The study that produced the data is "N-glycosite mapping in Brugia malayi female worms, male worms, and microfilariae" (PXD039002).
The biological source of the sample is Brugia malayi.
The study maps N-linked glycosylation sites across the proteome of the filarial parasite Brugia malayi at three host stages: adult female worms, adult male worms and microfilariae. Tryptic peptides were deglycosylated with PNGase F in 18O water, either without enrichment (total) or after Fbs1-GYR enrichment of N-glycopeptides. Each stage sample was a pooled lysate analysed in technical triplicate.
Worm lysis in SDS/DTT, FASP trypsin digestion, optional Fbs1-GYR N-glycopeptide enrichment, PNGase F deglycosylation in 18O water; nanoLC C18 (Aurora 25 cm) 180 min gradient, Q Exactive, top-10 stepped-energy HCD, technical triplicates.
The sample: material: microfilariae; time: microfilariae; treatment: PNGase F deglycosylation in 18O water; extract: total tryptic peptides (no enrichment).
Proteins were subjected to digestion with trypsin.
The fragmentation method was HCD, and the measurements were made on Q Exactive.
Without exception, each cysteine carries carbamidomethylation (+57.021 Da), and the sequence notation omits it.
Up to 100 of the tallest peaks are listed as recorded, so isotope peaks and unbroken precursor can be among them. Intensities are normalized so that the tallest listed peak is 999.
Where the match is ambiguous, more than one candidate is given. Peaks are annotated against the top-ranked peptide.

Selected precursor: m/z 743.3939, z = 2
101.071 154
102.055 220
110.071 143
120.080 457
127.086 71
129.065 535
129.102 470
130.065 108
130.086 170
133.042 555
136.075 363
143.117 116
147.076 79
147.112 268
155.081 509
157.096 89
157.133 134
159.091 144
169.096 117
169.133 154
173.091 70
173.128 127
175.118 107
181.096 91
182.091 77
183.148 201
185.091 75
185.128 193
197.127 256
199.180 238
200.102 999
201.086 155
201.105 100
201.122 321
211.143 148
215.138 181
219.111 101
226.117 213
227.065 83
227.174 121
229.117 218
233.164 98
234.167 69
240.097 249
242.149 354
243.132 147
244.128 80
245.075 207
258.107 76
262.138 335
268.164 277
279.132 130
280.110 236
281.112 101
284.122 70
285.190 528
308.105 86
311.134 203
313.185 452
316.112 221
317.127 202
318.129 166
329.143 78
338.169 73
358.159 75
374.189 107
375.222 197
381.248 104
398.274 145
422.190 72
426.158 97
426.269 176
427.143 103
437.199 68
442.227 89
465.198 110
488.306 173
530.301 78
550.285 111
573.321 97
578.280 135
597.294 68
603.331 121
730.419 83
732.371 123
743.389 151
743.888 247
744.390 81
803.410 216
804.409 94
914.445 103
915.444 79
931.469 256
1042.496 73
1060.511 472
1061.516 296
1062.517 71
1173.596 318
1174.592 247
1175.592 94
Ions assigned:
101.07: a2
102.06: imm E
129.07: b2
129.10: y1-H2O
130.09: y1-NH3
147.11: y1
182.09: b3-H2O
200.10: b3
201.11: b3 isotope
242.15: internal GAL
244.13: y2-H2O
262.14: y2
285.19: a4
311.13: internal EQA-H2O
313.19: b4
316.11: internal AED
329.14: internal EQA
358.16: internal EDL
375.22: y3
398.27: a5
426.27: b5
442.23: internal LEQA
488.31: y4
603.33: y5
732.37: y6
743.39: prec++
743.89: prec++ isotope
744.39: prec++ 2nd isotope
803.41: y7
804.41: y7 isotope
914.45: y8-NH3
915.44: y8-NH3 isotope
931.47: y8
1042.50: y9-H2O
1060.51: y9
1061.52: y9 isotope
1062.52: y9 2nd isotope
1173.60: y10
1174.59: y10 isotope
1175.59: y10 2nd isotope
Candidate sequences: {"AGALLEQAEDLLDK": 0.99}
Chemical formula: C64H108N16O24
Theoretical neutral mass: 1484.7722 Da
Error: +0.7 ppm
Matched intensity: 49%
Bonds covered: 12 of 13
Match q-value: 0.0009
Protein: T-complex protein 1 subunit epsilon (Bma-cct-5, A0A4E9F855)
Location: 116-129
Observed mass: 1484.773 Da
Order taken from the database: A1-G2